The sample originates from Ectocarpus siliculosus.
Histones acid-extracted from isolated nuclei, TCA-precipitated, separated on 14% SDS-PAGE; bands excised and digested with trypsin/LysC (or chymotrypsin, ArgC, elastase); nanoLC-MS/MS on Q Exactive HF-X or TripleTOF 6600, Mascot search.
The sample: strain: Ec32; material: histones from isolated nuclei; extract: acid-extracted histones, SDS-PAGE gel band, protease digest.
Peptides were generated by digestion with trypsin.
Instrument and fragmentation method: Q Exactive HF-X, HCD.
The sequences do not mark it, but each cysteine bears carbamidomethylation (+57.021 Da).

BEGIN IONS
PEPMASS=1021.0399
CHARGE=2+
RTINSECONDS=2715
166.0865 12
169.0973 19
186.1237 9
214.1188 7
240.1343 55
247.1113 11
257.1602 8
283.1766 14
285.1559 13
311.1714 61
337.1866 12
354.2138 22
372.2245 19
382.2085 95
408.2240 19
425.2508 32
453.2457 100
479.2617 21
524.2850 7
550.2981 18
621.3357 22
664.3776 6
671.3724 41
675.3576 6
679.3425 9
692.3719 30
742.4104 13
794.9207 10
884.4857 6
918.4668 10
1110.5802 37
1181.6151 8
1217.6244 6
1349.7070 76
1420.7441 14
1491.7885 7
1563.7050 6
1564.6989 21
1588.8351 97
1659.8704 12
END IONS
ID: PAAAAAPAAPAAPEAAAPTTPQK (near certain, 99%)
Modified residues: none
Chemical formula: C90H145N25O29
Monoisotopic mass: 2040.0640 Da
Matched intensity: 91%
Bond coverage: 14 of 22
Stretches of unproven order: P1-A2, P10-A11, P13-E14, P18-T20, P21-K23
Peaks accounted for:
mz,ion
169.0973,b2
214.1188,internal-AAA
240.1343,b3
257.1602,y2-18
283.1766,a4
285.1559,internal-AAAA
311.1714,b4
337.1866,internal-PAAP
354.2138,y3-18
372.2245,y3
382.2085,b5
408.2240,internal-PAAPA
425.2508,a6
453.2457,b6
479.2617,internal-PAAPAA
550.2981,b7
621.3357,b8
664.3776,a9
671.3724,y6
675.3576,y14^2+
692.3719,b9
742.4104,y7
794.9207,y17^2+
884.4857,y9
1110.5802,y11
1181.6151,y12
1349.7070,y14
1420.7441,y15
1491.7885,y16
1588.8351,y17
1659.8704,y18